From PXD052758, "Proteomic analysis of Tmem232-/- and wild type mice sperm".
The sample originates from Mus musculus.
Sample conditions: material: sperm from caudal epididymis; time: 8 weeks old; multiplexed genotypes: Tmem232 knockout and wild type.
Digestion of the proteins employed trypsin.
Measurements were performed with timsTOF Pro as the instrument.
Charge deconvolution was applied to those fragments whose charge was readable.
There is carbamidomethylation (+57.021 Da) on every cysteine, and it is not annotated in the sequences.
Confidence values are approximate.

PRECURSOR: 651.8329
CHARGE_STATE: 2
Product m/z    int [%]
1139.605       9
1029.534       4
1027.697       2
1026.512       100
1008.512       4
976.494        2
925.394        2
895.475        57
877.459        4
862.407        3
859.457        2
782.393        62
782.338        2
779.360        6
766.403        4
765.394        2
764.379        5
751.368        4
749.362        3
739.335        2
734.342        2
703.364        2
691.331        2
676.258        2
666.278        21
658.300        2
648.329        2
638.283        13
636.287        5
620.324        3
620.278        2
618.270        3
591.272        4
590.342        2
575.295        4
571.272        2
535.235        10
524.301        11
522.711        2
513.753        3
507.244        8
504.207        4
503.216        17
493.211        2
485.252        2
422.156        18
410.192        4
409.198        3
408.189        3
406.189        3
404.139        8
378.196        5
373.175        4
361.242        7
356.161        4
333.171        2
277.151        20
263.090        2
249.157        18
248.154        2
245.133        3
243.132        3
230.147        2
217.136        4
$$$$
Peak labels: y2 +TK (248.154), y3 +L (361.242), y4 +Y (524.301), y6 +EE (782.393), y7 +I (895.475), y8 +M (1026.512), y8^2 (513.753), y9 +L (1139.605), b2 +YL (277.151), b3 +M (408.189), b6 +IEE (779.360), y2-H2O (230.147), y6-H2O (764.379), y7-H2O (877.459), y8-H2O (1008.512), a2 (249.157), a6 (751.368), internal-IE (243.132), internal-EEY (422.156), internal-MIEE (503.216), internal-EYLT (507.244), internal-IEEY (535.235)
Ranked matches:
- YLMIEEYLTK (confidence 0.99)
Mods: none | Monoisotopic mass: 1301.6577 Da | Error: -5.0 ppm | Share of listed intensity explained: 71% | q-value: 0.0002 | From protein: BAG family molecular chaperone regulator 3 (Bag3, Q9JLV1) | Protein positions: 456-465 | Protein's organism: Mus musculus